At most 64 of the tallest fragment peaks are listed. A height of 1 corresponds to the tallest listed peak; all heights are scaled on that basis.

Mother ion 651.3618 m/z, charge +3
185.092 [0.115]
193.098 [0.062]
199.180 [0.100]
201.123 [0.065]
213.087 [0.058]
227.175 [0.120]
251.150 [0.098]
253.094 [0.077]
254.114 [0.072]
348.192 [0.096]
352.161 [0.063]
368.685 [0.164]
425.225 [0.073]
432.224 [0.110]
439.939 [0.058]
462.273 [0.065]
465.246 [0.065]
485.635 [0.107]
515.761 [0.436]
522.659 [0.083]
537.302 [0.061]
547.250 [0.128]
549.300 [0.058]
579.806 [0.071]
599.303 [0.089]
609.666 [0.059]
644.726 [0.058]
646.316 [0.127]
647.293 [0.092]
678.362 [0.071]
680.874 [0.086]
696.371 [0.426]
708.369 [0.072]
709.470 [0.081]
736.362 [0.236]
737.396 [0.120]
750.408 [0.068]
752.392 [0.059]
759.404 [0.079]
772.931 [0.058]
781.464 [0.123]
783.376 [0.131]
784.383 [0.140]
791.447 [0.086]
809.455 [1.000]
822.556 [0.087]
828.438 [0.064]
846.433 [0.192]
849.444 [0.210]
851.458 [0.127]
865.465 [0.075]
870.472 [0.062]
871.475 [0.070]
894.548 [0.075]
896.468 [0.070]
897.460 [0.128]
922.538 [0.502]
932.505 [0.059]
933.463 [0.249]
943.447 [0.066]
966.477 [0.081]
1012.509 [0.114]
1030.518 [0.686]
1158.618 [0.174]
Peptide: KGYLSFLIPSSLVDHLY 99%
Chemical formula: C94H142N20O25
Precursor error: +9.2 ppm
Intensity explained: 62%
From protein: Nuclear pore complex protein Nup160 (NUP160, Q12769)
Location: 562-578
Organism: Homo sapiens
Measured neutral mass: 1951.064 Da
Residues the ladder does not order: K1-L4, H15-Y17
Fragment annotation: 432.22 = y3, 547.25 = y4, 646.32 = y5, 759.40 = y6, 846.43 = y7, 933.46 = y8, 1030.52 = y9, 515.76 = y9^2+, 462.27 = b4, 549.30 = b5, 696.37 = b6, 809.46 = b7, 922.54 = b8, 1012.51 = y9-H2O, 678.36 = b6-H2O, 791.45 = b7-H2O, 781.46 = a7, 894.55 = a8, 185.09 = internal PS, 199.18 = internal LI-CO, 201.12 = internal LS, 227.18 = internal LI, 251.15 = internal HL, 253.09 = internal DH, 348.19 = internal LSF, 352.16 = internal VDH, 465.25 = internal LVDH, 599.30 = internal PSSLVD

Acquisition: Biological source: Homo sapiens. The data were collected using HCD fragmentation.